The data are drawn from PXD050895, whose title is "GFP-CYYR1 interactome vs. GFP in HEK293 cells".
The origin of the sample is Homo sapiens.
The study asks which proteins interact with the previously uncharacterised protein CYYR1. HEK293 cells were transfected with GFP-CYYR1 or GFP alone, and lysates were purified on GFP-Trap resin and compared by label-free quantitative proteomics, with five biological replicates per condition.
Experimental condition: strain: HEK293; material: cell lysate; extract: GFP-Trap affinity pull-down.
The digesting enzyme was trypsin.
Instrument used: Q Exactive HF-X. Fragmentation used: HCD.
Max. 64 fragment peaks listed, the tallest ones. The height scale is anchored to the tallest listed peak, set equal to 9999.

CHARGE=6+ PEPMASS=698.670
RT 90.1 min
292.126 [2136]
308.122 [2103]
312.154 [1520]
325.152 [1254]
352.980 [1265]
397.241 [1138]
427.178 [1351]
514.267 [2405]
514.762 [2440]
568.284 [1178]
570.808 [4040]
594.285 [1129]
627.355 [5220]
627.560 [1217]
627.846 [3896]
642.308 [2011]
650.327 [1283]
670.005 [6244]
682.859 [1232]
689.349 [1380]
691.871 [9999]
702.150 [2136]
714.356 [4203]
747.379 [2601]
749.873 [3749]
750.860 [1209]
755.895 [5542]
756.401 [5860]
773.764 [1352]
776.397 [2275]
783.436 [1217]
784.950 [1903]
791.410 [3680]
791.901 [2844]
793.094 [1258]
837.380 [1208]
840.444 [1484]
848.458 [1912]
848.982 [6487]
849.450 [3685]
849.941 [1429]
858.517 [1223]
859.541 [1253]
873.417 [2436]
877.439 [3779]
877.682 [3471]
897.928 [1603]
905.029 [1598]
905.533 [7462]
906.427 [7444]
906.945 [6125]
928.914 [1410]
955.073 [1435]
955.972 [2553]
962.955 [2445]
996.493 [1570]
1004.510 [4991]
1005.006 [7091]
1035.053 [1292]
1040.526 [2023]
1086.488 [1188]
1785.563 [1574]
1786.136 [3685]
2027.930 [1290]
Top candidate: SGYQDMPEYENFRHLLQAPVDDAQEILHSRFPMPR (probable)
PTMs: none
Intensity explained: 38%
Bonds covered: 9 of 34
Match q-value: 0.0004
Source protein: Protein transport protein Sec23A (SEC23A, Q15436)
Species: Homo sapiens
Order not shown by the fragments: S1-Y3, Q4-A18, V20-D22, H28-R35
Fragment ions: 308.12 is b3; 312.15 is internal PVD; 427.18 is internal PVDD; 514.27 is y8++; 570.81 is y9++; 627.36 is y10++; 670.01 is y17+++; 682.86 is y11-H2O++; 691.87 is y11++; 747.38 is y12-NH3++; 755.90 is y12++; 756.40 is y12++ isotope; 791.41 is y13++; 897.93 is y15-NH3++; 955.97 is y16++; 1004.51 is y17++; 1005.01 is y17++ isotope